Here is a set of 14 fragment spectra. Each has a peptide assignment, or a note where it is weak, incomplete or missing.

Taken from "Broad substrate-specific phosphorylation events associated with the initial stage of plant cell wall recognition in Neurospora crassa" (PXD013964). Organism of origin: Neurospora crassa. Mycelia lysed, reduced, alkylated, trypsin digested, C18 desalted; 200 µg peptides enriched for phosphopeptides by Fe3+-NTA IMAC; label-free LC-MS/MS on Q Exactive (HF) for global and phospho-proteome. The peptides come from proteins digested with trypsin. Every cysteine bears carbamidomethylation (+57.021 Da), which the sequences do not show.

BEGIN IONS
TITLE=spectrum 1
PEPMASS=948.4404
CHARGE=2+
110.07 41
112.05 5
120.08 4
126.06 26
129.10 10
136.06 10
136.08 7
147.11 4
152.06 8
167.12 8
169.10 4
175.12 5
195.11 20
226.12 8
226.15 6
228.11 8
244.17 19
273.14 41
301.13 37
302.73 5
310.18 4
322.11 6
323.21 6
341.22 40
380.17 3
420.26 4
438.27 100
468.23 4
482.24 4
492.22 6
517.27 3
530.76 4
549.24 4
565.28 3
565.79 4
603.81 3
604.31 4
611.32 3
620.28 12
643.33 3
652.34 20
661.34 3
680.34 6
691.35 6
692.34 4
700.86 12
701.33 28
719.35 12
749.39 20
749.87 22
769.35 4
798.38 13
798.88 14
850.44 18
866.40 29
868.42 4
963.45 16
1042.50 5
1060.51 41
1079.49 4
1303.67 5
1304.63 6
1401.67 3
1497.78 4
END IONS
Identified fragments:
147.11	y_1 +K
244.17	y_2 +P
341.22	y_3 +P
438.27	y_4 +P
701.33	y_14(2+)
798.38	y_16(2+) +PP
301.13	b_2 +HY
129.10	y_1-H2O
226.15	y_2-H2O
323.21	y_3-H2O
420.26	y_4-H2O
603.81	y_13-H3PO4(2+)
1303.67	y_14-H3PO4
652.34	y_14-H3PO4(2+)
700.86	y_15-H3PO4(2+)
1497.78	y_16-H3PO4
749.39	y_16-H3PO4(2+)
380.17	b_3-H2O
273.14	a_2
167.12	int. PP-CO
195.11	int. PP
226.12	int. PQ
604.31	int. PPPPQS
110.07	immonium H
136.08	immonium Y
798.88	y_16(2+) isotope
Best candidate: HYPPPPQSAGSSAT(ph)PPPK, tentative or HYPPPPQS(ph)AGSSATPPPK, speculative or HYPPPPQSAGSS(ph)ATPPPK, speculative or HYPPPPQSAGS(ph)SATPPPK, speculative
The peaks do not settle the modification site.
Observed mass: 1894.866 Da

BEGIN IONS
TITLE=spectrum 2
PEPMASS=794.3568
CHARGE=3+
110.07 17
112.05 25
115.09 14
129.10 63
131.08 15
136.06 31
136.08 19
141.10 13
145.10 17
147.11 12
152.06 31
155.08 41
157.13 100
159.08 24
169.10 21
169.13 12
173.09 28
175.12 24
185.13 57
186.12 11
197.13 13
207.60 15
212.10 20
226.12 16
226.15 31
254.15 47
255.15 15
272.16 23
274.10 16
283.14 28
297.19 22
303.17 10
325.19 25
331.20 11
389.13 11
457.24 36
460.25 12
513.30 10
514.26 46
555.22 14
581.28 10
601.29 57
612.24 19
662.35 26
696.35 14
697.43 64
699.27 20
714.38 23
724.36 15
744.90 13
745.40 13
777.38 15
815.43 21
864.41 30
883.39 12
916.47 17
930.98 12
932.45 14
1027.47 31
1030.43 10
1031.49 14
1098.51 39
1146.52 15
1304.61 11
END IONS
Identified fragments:
175.12	y_1 +R
460.25	y_4 +SPT
662.35	y_6 +TT
777.38	y_7 +D
864.41	y_8 +S
1027.47	y_9 +Y
1098.51	y_10 +A
883.39	b_9
1030.43	b_10 +M(ox)
932.45	b_10-H3PO4
136.08	immonium Y
Best candidate: KAS(ph)TTISGGM(ox)PGVAYSDTTSPTR, speculative or KASTT(ph)ISGGM(ox)PGVAYSDTTSPTR, speculative or KASTTIS(ph)GGM(ox)PGVAYSDTTSPTR, speculative or KAST(ph)TISGGM(ox)PGVAYSDTTSPTR, speculative
The peaks do not settle the modification site.
Observed mass: 2380.049 Da

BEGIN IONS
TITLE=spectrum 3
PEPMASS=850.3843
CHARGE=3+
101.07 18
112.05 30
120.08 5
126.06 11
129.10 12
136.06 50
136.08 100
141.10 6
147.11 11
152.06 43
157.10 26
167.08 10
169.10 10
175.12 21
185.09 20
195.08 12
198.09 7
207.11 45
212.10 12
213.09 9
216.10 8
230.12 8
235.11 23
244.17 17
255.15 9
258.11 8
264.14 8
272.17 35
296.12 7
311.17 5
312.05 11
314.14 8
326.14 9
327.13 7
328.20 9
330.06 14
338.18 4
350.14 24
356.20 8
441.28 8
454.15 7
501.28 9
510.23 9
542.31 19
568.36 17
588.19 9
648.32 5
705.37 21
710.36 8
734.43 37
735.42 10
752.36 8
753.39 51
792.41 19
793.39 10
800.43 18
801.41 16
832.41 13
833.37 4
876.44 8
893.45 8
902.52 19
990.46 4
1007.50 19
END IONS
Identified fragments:
147.11	y_1 +K
244.17	y_2 +P
568.36	y_5 +PAR
832.41	y_7 +PS(ph)
235.11	b_2 +YA
350.14	b_3 +D
129.10	y_1-H2O
734.43	y_7-H3PO4
902.52	y_9-H3PO4
207.11	a_2
212.10	int. AGT-H2O
230.12	int. AGT
258.11	int. ADA
327.13	int. NPD
101.07	immonium Q
136.08	immonium Y
Best candidate: YADAGTQTNPDTEANPAPS(ph)PARPK, good
Bond coverage: 6 of 23; Observed mass: 2548.131 Da

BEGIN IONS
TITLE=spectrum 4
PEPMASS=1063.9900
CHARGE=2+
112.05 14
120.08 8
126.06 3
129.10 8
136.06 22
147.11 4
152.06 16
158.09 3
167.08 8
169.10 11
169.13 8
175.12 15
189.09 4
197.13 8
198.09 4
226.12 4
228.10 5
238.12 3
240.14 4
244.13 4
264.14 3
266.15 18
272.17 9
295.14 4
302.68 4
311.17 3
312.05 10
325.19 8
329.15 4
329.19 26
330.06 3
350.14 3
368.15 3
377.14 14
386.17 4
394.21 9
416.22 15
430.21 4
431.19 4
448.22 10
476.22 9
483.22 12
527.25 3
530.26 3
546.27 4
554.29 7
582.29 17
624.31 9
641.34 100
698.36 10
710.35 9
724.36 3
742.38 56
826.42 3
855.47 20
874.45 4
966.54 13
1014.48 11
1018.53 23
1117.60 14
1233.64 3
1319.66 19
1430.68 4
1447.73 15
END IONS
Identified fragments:
175.12	y_1 +R
329.19	y_3 +PG
416.22	y_4 +S
641.34	y_6 +PQ
742.38	y_7 +T
855.47	y_8 +I
1018.53	y_9 +Y
1117.60	y_10 +V
1319.66	y_12 +SD
724.36	y_13(2+) +Q
189.09	b_2 +ST
158.09	y_1-NH3
624.31	y_6-NH3
1430.68	y_13-NH3
228.10	b_3-H2O
386.17	b_5-H3PO4
483.22	b_6-H3PO4
582.29	b_7-H3PO4
710.35	b_8-H3PO4
169.13	int. PV-CO
197.13	int. PV
226.12	int. PQ
325.19	int. PVQ
Best candidate: STGAS(ph)PVQSDVYITPQSPGR, firm
Bond coverage: 11 of 19; Observed mass: 2125.965 Da

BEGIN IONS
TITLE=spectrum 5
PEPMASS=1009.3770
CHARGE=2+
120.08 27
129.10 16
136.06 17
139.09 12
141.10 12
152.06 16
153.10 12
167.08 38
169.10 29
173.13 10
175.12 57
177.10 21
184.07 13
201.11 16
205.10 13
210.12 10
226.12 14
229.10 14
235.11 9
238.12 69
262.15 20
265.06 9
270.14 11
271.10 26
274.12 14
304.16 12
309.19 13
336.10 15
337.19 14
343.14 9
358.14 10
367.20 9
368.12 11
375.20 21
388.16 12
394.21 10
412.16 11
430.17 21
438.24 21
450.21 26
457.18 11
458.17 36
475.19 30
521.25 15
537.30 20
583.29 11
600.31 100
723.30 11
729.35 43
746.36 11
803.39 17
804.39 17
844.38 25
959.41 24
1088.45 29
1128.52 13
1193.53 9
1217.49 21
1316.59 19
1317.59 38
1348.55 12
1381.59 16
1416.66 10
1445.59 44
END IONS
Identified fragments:
175.12	y_1 +R
304.16	y_2 +E
375.20	y_3 +A
600.31	y_5 +PQ
729.35	y_6 +E
844.38	y_7 +D
959.41	y_8 +D
1088.45	y_9 +E
1217.49	y_10 +E
1348.55	y_11 +M
1445.59	y_12 +P
723.30	y_12(2+)
205.10	b_2 +GF
583.29	y_5-NH3
274.12	b_3-H2O
388.16	b_4-H2O
475.19	b_5-H3PO4
177.10	a_2
201.11	int. PM-CO
226.12	int. PQ
229.10	int. PM
235.11	int. FS
265.06	int. S(ph)P
120.08	immonium F
Best candidate: GFSNS(ph)PMEEDDEPQAER, fair or GFS(ph)NSPMEEDDEPQAER, speculative
The peaks do not settle the modification site.
Observed mass: 2016.739 Da

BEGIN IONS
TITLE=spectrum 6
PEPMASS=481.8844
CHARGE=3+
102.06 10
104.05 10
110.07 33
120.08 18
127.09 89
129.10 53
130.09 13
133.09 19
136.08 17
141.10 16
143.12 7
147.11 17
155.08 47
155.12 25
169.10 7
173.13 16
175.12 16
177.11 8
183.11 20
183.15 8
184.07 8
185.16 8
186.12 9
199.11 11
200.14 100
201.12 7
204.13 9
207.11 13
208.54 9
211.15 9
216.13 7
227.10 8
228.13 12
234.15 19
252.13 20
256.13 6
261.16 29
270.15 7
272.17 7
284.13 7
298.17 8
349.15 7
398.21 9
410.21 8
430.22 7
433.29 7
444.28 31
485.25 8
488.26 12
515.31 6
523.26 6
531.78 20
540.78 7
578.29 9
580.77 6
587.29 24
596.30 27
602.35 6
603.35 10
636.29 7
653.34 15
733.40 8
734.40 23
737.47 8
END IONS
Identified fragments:
147.11	y_1 +K
204.13	y_2 +G
261.16	y_3 +G
398.21	y_4 +H
485.25	y_5 +S
653.34	y_7 +PA
580.77	y_11(2+)
155.08	b_2 +GP
284.13	b_3 +E
129.10	y_1-H2O
130.09	y_1-NH3
186.12	y_2-H2O
488.26	y_10-H3PO4(2+)
531.78	y_11-H3PO4(2+)
596.30	y_12-H3PO4(2+)
636.29	y_12-H2O(2+)
127.09	a_2
256.13	a_3
102.06	immonium E
110.07	immonium H
Best candidate: GPESPRS(ph)PASHGGK, good or GPES(ph)PRSPASHGGK, speculative
The peaks do not settle the modification site.
Bond coverage: 8 of 13; Observed mass: 1442.631 Da

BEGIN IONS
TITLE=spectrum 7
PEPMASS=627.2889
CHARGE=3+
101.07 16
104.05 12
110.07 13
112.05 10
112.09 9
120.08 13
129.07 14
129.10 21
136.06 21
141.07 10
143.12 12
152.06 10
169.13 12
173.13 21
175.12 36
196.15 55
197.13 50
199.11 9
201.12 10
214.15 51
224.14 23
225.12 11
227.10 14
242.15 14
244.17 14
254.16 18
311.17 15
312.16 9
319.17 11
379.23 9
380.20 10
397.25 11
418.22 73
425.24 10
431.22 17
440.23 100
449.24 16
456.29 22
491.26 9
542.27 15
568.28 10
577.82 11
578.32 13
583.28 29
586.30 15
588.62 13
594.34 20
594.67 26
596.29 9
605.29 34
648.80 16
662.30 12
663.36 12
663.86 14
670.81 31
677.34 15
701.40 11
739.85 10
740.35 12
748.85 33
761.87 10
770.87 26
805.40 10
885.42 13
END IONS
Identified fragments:
175.12	y_1 +R
319.17	y_3 +SG
242.15	b_2 +QL
586.30	y_6-H3PO4
440.23	y_8-H3PO4(2+)
605.29	y_11-H3PO4(2+)
670.81	y_12-H3PO4(2+)
770.87	y_14-H3PO4(2+)
224.14	b_2-H2O
225.12	b_2-NH3
311.17	b_3-H2O
312.16	b_3-NH3
425.24	b_4-NH3
885.42	b_8-H2O
101.07	a_1
214.15	a_2
104.05	immonium M
110.07	immonium H
112.09	immonium R-NH3
Best candidate: QLSLMSQDHRPTS(ph)SGR, tentative or QLSLMSQDHRPT(ph)SSGR, speculative or QLSLMS(ph)QDHRPTSSGR, speculative
The peaks do not settle the modification site.
Observed mass: 1878.845 Da

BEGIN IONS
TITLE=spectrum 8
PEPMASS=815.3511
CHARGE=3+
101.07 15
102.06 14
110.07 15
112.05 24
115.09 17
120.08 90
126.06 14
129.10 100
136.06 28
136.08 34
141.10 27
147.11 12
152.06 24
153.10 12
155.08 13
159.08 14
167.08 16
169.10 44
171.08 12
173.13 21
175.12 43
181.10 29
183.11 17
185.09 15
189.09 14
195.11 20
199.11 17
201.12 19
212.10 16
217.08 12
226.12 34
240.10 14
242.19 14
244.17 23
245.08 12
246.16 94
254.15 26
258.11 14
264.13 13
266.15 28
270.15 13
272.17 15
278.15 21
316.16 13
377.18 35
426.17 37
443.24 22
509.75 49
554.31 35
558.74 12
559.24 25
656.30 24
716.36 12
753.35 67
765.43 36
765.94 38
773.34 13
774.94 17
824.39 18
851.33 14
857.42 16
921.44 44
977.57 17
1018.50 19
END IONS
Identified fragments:
175.12	y_1 +R
246.16	y_2 +A
181.10	y_3(2+) +D
851.33	y_7
426.17	y_7(2+)
558.74	y_10(2+) +PPA
242.19	b_2 +LK
559.24	y_5-H3PO4
656.30	y_6-H3PO4
753.35	y_7-H3PO4
377.18	y_7-H3PO4(2+)
824.39	y_8-H3PO4
921.44	y_9-H3PO4
1018.50	y_10-H3PO4
509.75	y_10-H3PO4(2+)
316.16	b_5-H2O(2+)
266.15	int. PPA
101.07	immonium Q
102.06	immonium E
136.08	immonium Y
Best candidate: LKDEYEAQGLT(ph)PPAPPS(ph)EDAR, good
Bond coverage: 6 of 20; Observed mass: 2443.031 Da

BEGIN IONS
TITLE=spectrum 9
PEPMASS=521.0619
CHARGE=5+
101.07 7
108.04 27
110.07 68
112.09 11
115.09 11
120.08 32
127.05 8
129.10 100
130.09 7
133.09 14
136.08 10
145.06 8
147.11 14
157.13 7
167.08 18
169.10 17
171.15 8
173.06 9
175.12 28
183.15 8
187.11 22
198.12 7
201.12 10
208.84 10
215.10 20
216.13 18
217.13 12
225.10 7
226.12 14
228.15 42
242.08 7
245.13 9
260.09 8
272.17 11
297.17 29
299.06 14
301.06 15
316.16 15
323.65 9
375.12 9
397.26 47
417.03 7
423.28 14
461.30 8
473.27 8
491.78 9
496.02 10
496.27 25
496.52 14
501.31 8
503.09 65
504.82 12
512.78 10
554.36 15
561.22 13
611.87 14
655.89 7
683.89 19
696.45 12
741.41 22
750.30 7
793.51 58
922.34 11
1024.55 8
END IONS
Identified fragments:
175.12	y_1 +R
272.17	y_2 +P
696.45	y_6
793.51	y_7 +P
397.26	y_7(2+)
461.30	y_8(2+) +K
504.82	y_9(2+) +S
554.36	y_10(2+) +V
611.87	y_11(2+) +D
683.89	y_13(2+) +GS
741.41	y_14(2+) +D
228.15	b_2 +RA
750.30	b_7
922.34	b_9 +DG
297.17	b_3-H3PO4
561.22	b_5-H2O
242.08	int. DGS-H2O
260.09	int. DGS
375.12	int. DGSD
112.09	immonium R-NH3
Best candidate: RAS(ph)PSGNDGVVDGSDVSKPPAKKPR, good
Bond coverage: 13 of 24; Observed mass: 2600.273 Da

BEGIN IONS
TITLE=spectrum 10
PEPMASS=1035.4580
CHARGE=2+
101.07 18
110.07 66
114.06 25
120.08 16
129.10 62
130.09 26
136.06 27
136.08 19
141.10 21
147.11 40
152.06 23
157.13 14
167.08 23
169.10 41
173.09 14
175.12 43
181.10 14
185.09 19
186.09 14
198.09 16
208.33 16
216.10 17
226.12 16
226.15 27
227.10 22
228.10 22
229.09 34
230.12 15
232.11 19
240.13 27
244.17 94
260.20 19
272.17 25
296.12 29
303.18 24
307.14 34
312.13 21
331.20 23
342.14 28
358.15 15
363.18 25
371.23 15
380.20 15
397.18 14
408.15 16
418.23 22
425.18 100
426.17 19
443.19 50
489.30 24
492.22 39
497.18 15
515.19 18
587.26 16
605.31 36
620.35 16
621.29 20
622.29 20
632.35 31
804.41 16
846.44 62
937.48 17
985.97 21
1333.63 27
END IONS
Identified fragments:
147.11	y_1 +K
260.20	y_2 +I
489.30	y_4 +TQ
620.35	y_5 +M
846.44	y_7 +PE
1333.63	y_12
114.06	b_1 +(ac)-A
228.10	b_2 +N
342.14	b_3 +N
443.19	b_4 +T
129.10	y_1-H2O
130.09	y_1-NH3
371.23	y_3-NH3
425.18	b_4-H2O
358.15	int. PEM
101.07	immonium Q
Best candidate: (ac)-ANNTIT(ph)PSSSEPEMTQIK, firm
Bond coverage: 10 of 17; Observed mass: 2068.901 Da

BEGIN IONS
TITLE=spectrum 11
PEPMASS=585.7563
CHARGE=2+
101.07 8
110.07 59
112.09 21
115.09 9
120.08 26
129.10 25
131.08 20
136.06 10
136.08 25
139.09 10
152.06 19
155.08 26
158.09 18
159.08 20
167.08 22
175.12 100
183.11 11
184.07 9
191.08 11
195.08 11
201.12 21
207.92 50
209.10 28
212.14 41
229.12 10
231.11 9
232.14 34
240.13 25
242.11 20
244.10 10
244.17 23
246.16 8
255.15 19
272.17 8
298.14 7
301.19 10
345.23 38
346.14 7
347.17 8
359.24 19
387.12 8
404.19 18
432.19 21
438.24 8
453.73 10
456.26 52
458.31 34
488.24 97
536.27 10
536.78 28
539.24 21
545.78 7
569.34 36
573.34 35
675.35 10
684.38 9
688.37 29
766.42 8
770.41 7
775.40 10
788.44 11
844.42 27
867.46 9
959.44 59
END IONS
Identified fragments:
175.12	y_1 +R
232.14	y_2 +G
345.23	y_3 +L
458.31	y_4 +I
573.34	y_5 +D
688.37	y_6 +D
775.40	y_7 +S
229.12	b_2 +LD
158.09	y_1-NH3
844.42	y_8-H3PO4
959.44	y_9-H3PO4
298.14	b_3-H3PO4
201.12	a_2
112.09	immonium R-NH3
Best candidate: LDS(ph)SDDILGR, firm
Bond coverage: 8 of 9; Observed mass: 1169.498 Da

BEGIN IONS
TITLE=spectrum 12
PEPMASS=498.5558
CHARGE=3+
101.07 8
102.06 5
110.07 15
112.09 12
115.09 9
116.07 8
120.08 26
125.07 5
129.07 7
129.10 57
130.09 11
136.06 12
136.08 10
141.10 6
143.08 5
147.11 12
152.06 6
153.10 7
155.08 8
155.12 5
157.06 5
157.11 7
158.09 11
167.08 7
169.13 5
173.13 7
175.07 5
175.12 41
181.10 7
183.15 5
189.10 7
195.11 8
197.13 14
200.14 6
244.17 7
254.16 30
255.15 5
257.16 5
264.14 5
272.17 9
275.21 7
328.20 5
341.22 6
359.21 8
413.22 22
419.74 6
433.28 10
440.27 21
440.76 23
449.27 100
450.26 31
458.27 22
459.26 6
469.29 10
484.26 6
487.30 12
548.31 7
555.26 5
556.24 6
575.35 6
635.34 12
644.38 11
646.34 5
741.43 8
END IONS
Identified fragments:
147.11	y_1 +K
275.21	y_2 +K
433.28	y_4 +SA
548.31	y_5 +D
635.34	y_6 +S
129.10	y_1-H2O
130.09	y_1-NH3
101.07	a_1
120.08	immonium F
Best candidate: QLS(ph)FDSTSDSAKK, tentative or QLSFDS(ph)TSDSAKK, speculative or QLSFDST(ph)SDSAKK, speculative
The peaks do not settle the modification site.
Observed mass: 1492.646 Da

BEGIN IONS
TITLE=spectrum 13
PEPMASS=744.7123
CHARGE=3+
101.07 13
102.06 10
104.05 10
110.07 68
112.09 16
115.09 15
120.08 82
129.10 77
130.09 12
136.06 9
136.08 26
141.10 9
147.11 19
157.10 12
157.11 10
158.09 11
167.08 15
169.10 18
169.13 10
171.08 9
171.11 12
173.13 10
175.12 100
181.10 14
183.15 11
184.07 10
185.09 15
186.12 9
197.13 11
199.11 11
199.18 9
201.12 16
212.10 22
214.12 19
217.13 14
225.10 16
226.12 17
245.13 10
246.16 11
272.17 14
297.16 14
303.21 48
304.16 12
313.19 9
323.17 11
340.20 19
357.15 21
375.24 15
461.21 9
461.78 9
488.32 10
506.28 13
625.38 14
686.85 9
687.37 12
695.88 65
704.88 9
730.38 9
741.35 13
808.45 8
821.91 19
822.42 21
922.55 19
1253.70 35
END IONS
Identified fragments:
175.12	y_1 +R
375.24	y_3 +TV
488.32	y_4 +L
625.38	y_5 +H
313.19	y_5(2+)
922.55	y_8 +PSL
461.78	y_8(2+)
1253.70	y_11 +PFS
214.12	b_2 +VN
158.09	y_1-NH3
297.16	b_3-H3PO4
186.12	a_2
340.20	int. PNK
110.07	immonium H
112.09	immonium R-NH3
120.08	immonium F
Best candidate: VNT(ph)ASSPNKPFSPSLHLTVR, tentative or VNTASS(ph)PNKPFSPSLHLTVR, speculative or VNTAS(ph)SPNKPFSPSLHLTVR, speculative
The peaks do not settle the modification site.
Observed mass: 2231.115 Da

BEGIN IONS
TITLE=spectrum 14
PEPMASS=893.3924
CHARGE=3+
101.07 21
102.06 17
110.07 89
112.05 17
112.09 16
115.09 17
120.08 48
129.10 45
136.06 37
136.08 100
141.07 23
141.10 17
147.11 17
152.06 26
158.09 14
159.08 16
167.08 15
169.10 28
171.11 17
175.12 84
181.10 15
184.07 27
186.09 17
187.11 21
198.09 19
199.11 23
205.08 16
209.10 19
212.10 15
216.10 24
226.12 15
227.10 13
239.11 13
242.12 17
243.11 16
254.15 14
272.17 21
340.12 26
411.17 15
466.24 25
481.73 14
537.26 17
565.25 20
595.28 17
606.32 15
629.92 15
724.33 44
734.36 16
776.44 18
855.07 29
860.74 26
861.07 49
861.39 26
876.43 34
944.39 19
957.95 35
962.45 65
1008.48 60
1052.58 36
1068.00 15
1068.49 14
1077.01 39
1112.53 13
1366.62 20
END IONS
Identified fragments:
175.12	y_1 +R
466.24	y_3 +YQ
595.28	y_4 +E
724.33	y_5 +E
186.09	b_3 +GGA
243.11	b_4 +G
565.25	b_7 +NAH
1366.62	y_11-H3PO4
876.43	y_14-H3PO4(2+)
957.95	y_15-H3PO4(2+)
1008.48	y_16-H3PO4(2+)
1077.01	y_17-H3PO4(2+)
1112.53	y_18-H3PO4(2+)
411.17	b_6-NH3
158.09	a_3
537.26	a_7
860.74	prec-H3PO4(3+)
171.11	int. PT-CO
181.10	int. PT-H2O
199.11	int. PT
209.10	int. AH
239.11	int. HT
101.07	immonium Q
102.06	immonium E
110.07	immonium H
112.09	immonium R-NH3
120.08	immonium F
136.08	immonium Y
861.07	prec-H3PO4(3+) isotope
Best candidate: GGAGNAHTYTQRPTLS(ph)FDEEYQR, good or GGAGNAHTYTQRPT(ph)LSFDEEYQR, speculative
The peaks do not settle the modification site.
Bond coverage: 7 of 22; Observed mass: 2677.155 Da